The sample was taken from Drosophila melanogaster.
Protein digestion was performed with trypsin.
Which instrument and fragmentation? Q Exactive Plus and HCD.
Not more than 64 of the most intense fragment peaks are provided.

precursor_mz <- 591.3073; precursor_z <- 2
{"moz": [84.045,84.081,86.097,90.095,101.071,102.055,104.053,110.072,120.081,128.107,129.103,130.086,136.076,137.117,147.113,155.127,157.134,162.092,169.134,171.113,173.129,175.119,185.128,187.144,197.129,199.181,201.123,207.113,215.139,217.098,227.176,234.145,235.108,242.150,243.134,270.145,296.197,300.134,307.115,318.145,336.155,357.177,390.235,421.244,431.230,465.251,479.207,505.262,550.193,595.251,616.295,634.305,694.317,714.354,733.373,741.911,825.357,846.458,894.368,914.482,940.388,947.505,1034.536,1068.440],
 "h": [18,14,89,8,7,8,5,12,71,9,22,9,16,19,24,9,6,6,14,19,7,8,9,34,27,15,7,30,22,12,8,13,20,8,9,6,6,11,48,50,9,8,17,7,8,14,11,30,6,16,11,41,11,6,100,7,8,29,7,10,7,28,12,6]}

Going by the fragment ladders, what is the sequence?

Precursor (2+) at m/z 591.3073: neutral mass 1180.600 Da.

y fragments, read from the C-terminus, starting with one water and one proton (19.018):
y1 147.113: +128.095 = K
y2 234.145: +87.032 = S
y? 390.235: +156.090 = a mass that would fit R, or G + V
y? 505.262: +115.027 = a mass that would fit D
y? 634.305: +129.043 = E
y? 733.373: +99.068 = V
y? 846.458: +113.085 = L/I
y? 947.505: +101.047 = T
y? 1034.536: +87.031 = S
Gap between the last y ion and the whole peptide (MH+): 147.07 = F

b series, reading in from the N-terminus, initial value a proton (1.007):
b2 235.108: +234.101 = a mass that would fit A + Y, or F + S, or H + P
b3 336.155: +101.047 = T

From these steps alone: FSTLVE[115.027 Da][156.090 Da]SK. Read L as L or I.

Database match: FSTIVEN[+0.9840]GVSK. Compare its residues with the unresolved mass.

The gap of 115.027 is N[+0.9840], calculated 115.027.
The gap of 156.090 is GV, calculated 156.090.
Total: 1180.598 Da calculated, 1180.600 Da from the precursor.

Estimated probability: 99%
Peak identities:
m/z 84.045: immonium E-H2O
m/z 84.081: immonium K-NH3
m/z 86.097: immonium L/I
m/z 102.055: immonium E
m/z 120.081: immonium F
m/z 129.103: y1-H2O
m/z 130.086: y1-NH3
m/z 147.113: y1
m/z 187.144: internal TI-CO
m/z 197.129: internal TI-H2O
m/z 207.113: a2
m/z 215.139: internal TI
m/z 217.098: b2-H2O
m/z 234.145: y2
m/z 235.108: b2
m/z 318.145: b3-H2O
m/z 336.155: b3
m/z 390.235: y4
m/z 431.230: b4-H2O
m/z 465.251: y9-H2O²⁺
m/z 505.262: y5
m/z 616.295: y6-H2O
m/z 634.305: y6
m/z 733.373: y7
m/z 846.458: y8
m/z 947.505: y9
m/z 1034.536: y10